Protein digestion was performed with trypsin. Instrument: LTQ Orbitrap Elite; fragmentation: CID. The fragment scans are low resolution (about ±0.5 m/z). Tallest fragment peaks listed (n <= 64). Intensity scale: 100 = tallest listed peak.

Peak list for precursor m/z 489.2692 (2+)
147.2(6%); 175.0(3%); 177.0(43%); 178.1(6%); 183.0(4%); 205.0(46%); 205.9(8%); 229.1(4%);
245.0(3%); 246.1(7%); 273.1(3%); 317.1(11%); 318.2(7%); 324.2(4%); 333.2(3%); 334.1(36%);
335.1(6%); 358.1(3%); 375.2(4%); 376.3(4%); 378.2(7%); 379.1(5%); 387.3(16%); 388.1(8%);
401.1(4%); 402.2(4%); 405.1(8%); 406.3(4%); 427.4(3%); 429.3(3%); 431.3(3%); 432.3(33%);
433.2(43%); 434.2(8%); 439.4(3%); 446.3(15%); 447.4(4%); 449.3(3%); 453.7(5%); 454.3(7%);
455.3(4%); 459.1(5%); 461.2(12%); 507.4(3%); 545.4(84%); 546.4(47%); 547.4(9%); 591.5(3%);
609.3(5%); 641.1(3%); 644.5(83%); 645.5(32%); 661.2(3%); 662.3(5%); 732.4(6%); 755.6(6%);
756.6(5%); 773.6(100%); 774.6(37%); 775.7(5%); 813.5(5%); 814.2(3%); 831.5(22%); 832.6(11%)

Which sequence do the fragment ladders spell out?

A neutral mass of 976.524 Da follows from the precursor at m/z 489.2692 with charge 2+.

Stepping through the y ions from the C-terminus, beginning from water plus a proton (19.018):
y1 147.2: +128.2 = K/Q
y3 317.1: +169.9 = tentatively A + V, or G + L/I, order unknown
y4 432.3: +115.2 = D
y5 545.4: +113.1 = L/I
y6 644.5: +99.1 = V
y7 773.6: +129.1 = E
Spacing between the final y ion and MH+: 203.9 = tentatively C + T, or F + G, or G + M(+15.99), order unknown

Stepping through the b ions from the N-terminus, beginning from a proton (1.007):
b2 205.0: +204.0 = tentatively C + T, or F + G, or G + M(+15.99), order unknown
b3 334.1: +129.1 = E
b4 433.2: +99.1 = V
b 732.4: +299.2 = tentatively L/I + W, order unknown
b 831.5: +99.1 = V
From the final b ion to the whole peptide (MH+ minus water): 128.0 = K/Q

From b 732.4, y 317.1 and the neutral mass: 71.0 = A

Combined: {204.0}EVLDAV(K/Q). These steps give only the mass of each gap. Any L could be I.

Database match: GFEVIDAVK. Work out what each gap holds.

GF weighs 204.090, for the gap of 204.0.
Calculated mass 976.523 Da; observed 976.524 Da.

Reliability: 0.99
Peak assignments:
147.2 → y1
177.0 → a2
205.0 → b2
317.1 → y3
334.1 → b3
387.3 → y7++
432.3 → y4
433.2 → b4
434.2 → b4 13C
461.2 → y8++
545.4 → y5
644.5 → y6
645.5 → y6 13C
732.4 → b7
773.6 → y7
774.6 → y7 13C
813.5 → b8-H2O
831.5 → b8
832.6 → b8 13C